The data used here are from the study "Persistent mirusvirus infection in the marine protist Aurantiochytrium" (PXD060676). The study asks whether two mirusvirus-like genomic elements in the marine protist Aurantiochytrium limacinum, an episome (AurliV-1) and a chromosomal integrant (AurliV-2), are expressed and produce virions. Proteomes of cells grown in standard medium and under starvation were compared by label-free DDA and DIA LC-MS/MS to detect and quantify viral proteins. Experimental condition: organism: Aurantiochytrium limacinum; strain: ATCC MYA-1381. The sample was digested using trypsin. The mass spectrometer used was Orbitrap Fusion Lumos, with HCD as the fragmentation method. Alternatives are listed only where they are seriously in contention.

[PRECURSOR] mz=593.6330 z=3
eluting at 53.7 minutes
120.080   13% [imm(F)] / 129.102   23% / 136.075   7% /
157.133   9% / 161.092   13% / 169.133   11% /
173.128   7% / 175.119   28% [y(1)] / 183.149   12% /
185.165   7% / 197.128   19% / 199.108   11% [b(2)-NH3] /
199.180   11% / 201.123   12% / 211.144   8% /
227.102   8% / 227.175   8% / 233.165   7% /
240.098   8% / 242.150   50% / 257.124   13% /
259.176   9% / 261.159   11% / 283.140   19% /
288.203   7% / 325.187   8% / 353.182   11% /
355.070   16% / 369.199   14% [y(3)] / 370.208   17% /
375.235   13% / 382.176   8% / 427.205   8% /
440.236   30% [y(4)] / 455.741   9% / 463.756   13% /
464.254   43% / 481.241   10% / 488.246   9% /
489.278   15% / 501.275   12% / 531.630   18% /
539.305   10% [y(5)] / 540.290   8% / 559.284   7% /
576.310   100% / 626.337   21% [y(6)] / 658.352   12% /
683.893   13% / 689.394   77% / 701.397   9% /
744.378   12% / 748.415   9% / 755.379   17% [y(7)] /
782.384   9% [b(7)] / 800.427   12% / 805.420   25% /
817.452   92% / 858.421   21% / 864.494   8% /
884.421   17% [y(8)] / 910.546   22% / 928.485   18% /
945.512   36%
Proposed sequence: SKGNFFTIQ(deam)ESVAGHR
Confidence: 90%
PTMs: deamidation on Q9
Formula: C78H119N23O25
Calculated mass: 1777.8747 Da
Intensity explained: 15%
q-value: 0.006
Observed mass: 1777.877 Da
Order not fixed by the main ion series: S1-T7, G14-H15